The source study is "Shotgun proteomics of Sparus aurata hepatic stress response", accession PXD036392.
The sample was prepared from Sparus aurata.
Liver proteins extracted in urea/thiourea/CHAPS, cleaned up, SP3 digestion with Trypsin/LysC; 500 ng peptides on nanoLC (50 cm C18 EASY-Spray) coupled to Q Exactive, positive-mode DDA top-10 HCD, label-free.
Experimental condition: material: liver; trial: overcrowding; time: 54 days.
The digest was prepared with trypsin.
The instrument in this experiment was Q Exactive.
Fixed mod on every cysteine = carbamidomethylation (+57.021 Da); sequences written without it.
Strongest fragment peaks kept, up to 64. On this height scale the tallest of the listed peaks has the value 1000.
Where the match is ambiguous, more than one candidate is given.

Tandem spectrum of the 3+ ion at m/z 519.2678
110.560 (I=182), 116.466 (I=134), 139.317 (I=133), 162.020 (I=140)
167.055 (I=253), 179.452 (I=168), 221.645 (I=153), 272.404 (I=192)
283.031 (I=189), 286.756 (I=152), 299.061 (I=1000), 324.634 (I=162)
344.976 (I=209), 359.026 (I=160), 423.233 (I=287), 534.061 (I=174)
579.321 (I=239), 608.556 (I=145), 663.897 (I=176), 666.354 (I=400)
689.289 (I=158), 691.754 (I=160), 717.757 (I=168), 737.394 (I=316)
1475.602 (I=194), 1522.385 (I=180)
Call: ANNTTFGLASGVFTR
Estimated confidence: probable
Close rivals: -
Modifications: none; Chemical formula: C68H106N20O22; Calculated monoisotopic mass: 1554.7791 Da; Precursor mass error: +1.6 ppm; From protein: Aldehyde dehydrogenase 9 family, member A1a, tandem duplicate 1 (ALDH9A1, A0A671UY79); Taxon: Sparus aurata
Annotated peaks:
423.233  y3
579.321  y5
666.354  y6
689.289  b7-17
737.394  y7